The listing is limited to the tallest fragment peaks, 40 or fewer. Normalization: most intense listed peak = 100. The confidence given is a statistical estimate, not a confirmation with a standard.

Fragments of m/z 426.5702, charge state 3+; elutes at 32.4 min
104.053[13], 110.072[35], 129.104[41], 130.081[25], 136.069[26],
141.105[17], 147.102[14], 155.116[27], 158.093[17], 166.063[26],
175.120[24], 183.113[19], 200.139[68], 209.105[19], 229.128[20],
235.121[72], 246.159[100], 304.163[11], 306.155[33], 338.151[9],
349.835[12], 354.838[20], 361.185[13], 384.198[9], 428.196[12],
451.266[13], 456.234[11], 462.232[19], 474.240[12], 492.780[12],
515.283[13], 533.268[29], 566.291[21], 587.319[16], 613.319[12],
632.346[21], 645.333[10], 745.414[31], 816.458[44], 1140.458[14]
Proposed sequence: NIPHALVATDAR
Est. probability: 99%
Modifications: none | Error: -0.0 ppm | Intensity explained: 57% | Backbone bonds with an ion: 7 of 11 | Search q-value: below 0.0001 | Organism: Corynebacterium glutamicum | Observed mass: 1276.689 Da
Explained peaks: {"y2": 246.159, "int. PH": 235.121, "a2": 200.139, "b8": 816.458, "immonium H": 110.072, "int. PHA": 306.155, "y7": 745.414, "y5": 533.268, "y1": 175.120, "y6": 632.346, "y2-NH3": 229.128, "int. HA": 209.105, "y4": 462.232, "y1-NH3": 158.093, "y3": 361.185}

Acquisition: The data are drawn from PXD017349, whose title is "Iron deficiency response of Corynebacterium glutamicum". The sample material stems from Corynebacterium glutamicum ATCC 13032. Sample conditions: strain: ATCC 13032; genotype: wild type; material: cells; medium: glucose minimal medium; time: late exponential phase; treatment: regular iron; dose: 36 µM iron. Protease used: trypsin. Analysis was carried out on TripleTOF 6600.